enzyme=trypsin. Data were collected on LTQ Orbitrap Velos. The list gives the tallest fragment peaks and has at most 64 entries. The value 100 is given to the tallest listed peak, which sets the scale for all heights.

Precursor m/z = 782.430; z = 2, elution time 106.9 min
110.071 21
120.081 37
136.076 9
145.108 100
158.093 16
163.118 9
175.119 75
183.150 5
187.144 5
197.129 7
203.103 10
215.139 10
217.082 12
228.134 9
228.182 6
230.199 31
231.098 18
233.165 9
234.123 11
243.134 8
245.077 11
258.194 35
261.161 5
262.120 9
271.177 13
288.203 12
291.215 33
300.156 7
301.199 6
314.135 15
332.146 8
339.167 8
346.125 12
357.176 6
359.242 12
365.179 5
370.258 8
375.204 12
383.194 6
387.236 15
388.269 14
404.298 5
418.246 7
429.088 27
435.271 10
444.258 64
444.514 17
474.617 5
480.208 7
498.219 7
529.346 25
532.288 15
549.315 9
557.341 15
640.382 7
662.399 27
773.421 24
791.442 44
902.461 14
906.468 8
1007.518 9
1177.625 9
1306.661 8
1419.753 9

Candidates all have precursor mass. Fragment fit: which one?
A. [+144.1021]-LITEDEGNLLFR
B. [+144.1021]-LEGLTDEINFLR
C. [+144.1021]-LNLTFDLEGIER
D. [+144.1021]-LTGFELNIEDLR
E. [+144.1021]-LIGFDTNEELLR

It is B, [+144.1021]-LEGLTDEINFLR. Matched fragment ions of the b and y series: 6 for A, 16 for B, 3 for C, 5 for D and 6 for E.

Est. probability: 99%
Peak labels:
ion	m/z
whole tag	145.108
y1	175.119
b3	444.258
y6	791.442
imm. F	120.081
b1	258.194
a1	230.199
y5	662.399
a4	529.346
b6	773.421
y1-NH3	158.093
b4	557.341
b2	387.236
y4-NH3	532.288
b7	902.461
y2-NH3	271.177
int. INF	375.204
int. TDE	346.125
y2	288.203
int. TD	217.082
a2	359.242
int. NF-CO	234.123
int. DE	245.077
y3	435.271
int. LT	215.139
int. IN	228.134
y8	1007.518
y4	549.315
int. FL-CO	233.165
y10	1177.625
int. NF	262.120
y11	1306.661
int. EI	243.134
y7	906.468
int. EIN-H2O	339.167
int. LT-H2O	197.129
b5-H2O	640.382
y3-NH3	418.246
int. EGL	300.156
int. EIN	357.176
int. LT-CO	187.144
int. FL	261.161